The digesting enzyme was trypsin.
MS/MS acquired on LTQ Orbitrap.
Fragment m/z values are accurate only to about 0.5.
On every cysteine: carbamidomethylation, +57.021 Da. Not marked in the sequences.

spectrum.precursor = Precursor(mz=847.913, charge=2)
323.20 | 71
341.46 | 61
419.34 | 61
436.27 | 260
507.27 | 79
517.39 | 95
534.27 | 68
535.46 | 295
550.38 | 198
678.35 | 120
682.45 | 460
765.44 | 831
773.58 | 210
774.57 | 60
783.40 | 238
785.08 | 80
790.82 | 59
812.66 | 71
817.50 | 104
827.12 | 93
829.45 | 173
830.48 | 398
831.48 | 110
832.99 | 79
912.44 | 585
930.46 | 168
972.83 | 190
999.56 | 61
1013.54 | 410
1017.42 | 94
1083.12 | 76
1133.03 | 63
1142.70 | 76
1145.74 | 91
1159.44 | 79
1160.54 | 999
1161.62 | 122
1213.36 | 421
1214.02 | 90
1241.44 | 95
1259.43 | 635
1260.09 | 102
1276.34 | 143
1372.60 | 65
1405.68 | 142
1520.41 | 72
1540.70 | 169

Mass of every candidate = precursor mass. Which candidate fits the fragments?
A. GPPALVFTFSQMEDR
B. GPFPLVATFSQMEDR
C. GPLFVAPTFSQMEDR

Best fit: A
Count of matched b and y ions: 22 for A, 16 for B and 16 for C.

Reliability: 99%
Peak identities: 323.20 = b4; 419.34 = y3; 436.27 = b5; 517.39 = b6-H2O; 535.46 = b6; 550.38 = y4; 678.35 = y5; 682.45 = b7; 765.44 = y6; 783.40 = b8; 912.44 = y7; 930.46 = b9; 999.56 = b10-H2O; 1013.54 = y8; 1017.42 = b10; 1142.70 = y9-H2O; 1145.74 = b11; 1160.54 = y9; 1161.62 = y9 iso1; 1259.43 = y10; 1372.60 = y11; 1405.68 = b13; 1540.70 = y13